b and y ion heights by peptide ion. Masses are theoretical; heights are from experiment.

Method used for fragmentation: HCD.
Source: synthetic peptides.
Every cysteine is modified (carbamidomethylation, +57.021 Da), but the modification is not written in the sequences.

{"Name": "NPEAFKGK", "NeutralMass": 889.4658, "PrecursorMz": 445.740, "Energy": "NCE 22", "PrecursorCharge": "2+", "peak_list": {"147.11": [3, "y1"], "204.13": [9, "y2"], "212.10": [14, "b2"], "332.23": [4, "y3"], "340.19": [7, "y6^2+"], "341.15": [9, "b3"], "388.72": [100, "y7^2+"], "412.18": [4, "b4"], "479.30": [10, "y4"], "550.33": [22, "y5"], "559.25": [2, "b5"], "679.38": [18, "y6"], "687.35": [2, "b6"], "776.43": [8, "y7"]}}

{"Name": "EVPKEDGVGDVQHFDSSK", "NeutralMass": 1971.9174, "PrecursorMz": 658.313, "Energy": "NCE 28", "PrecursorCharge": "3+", "peak_list": {"147.11": [8, "y1"], "229.12": [24, "b2"], "234.14": [5, "y2"], "321.18": [22, "y3"], "360.67": [11, "y6^2+"], "436.20": [5, "y4"], "474.23": [19, "y8^2+"], "513.74": [3, "b10^2+"], "531.75": [3, "y9^2+"], "560.26": [14, "y10^2+"], "583.27": [46, "y5"], "627.30": [8, "b12^2+"], "638.30": [14, "y12^2+"], "695.82": [14, "y13^2+"], "720.33": [27, "y6"], "760.34": [27, "y14^2+"], "824.38": [16, "y15^2+"], "826.88": [5, "b15^2+"], "848.39": [11, "y7"], "872.91": [100, "y16^2+"], "947.46": [5, "y8"], "1026.47": [8, "b10"], "1119.51": [8, "y10"]}}

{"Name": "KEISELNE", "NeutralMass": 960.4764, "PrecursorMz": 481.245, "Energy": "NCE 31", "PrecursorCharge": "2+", "peak_list": {"148.06": [61, "y1"], "258.14": [21, "b2"], "262.10": [43, "y2"], "371.23": [46, "b3"], "587.30": [100, "b5"], "700.39": [45, "b6"], "814.43": [17, "b7"]}}

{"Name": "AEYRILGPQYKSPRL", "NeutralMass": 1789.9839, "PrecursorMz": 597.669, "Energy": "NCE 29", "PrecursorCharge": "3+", "peak_list": {"201.09": [18, "b2"], "300.70": [11, "y5^2+"], "382.23": [20, "y6^2+"], "385.26": [20, "y3"], "402.22": [7, "b7^2+"], "450.75": [7, "b8^2+"], "472.29": [100, "y4"], "494.78": [32, "y8^2+"], "514.78": [16, "b9^2+"], "520.25": [14, "b4"], "523.29": [36, "y9^2+"], "579.84": [11, "y10^2+"], "596.31": [5, "b10^2+"], "600.38": [77, "y5"], "633.34": [20, "b5"], "636.38": [7, "y11^2+"], "703.88": [7, "b12^2+"], "714.43": [7, "y12^2+"], "746.42": [52, "b6"], "763.45": [77, "y6"], "795.96": [34, "y13^2+"], "803.44": [84, "b7"], "860.48": [9, "y14^2+"], "891.50": [16, "y7"], "988.56": [5, "y8"], "1028.55": [39, "b9"], "1045.58": [9, "y9"], "1191.62": [14, "b10"]}}